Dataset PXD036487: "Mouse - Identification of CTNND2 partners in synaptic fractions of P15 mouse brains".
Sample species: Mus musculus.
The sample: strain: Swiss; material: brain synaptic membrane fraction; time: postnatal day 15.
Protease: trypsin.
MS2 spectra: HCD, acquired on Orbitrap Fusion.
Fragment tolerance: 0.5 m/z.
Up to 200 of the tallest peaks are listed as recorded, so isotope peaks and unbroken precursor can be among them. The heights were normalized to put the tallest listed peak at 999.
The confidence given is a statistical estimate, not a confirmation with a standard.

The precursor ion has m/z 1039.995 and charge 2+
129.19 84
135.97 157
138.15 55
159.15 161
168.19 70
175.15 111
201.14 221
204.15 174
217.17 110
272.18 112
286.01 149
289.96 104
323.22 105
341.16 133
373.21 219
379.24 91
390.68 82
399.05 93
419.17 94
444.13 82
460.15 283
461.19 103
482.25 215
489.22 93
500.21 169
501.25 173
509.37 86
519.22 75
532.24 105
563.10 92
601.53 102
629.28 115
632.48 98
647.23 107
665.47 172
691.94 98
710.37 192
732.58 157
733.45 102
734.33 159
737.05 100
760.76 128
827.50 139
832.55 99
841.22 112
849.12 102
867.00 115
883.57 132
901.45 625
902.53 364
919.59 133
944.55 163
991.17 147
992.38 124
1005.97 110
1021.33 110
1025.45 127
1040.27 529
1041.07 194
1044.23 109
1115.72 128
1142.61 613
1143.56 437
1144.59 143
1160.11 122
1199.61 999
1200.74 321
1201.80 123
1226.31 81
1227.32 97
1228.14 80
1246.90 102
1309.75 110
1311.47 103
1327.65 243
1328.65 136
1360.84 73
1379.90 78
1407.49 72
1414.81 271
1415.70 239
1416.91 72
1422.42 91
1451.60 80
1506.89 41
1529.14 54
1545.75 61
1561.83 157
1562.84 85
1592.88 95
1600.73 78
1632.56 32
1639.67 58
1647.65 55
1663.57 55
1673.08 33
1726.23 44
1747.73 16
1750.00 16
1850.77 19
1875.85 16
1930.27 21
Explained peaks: 175.15 is y1; 373.21 is y3; 460.15 is y4; 632.48 is y6; 901.45 is y9; 1142.61 is y12; 1199.61 is y13; 1327.65 is y14; 1414.81 is y15; 1561.83 is y16; 1850.77 is y19; 286.01 is b3; 500.21 is b5-H2O; 647.23 is b6-H2O; 734.33 is b7-H2O; 201.14 is a2; 461.19 is y4 13C; 902.53 is y9 13C; 1143.56 is y12 13C; 1200.74 is y13 13C; 1328.65 is y14 13C; 1415.70 is y15 13C; 1562.84 is y16 13C
ID: EVGMTFSQGPGSPATTASPTR
Estimated confidence: near certain
Modifications: none | Monoisotopic mass: 2077.9739 Da | Matched intensity: 42% | Bond coverage: 12 of 20 | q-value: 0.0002 | Protein's organism: Mus musculus | Neutral mass: 2077.975 Da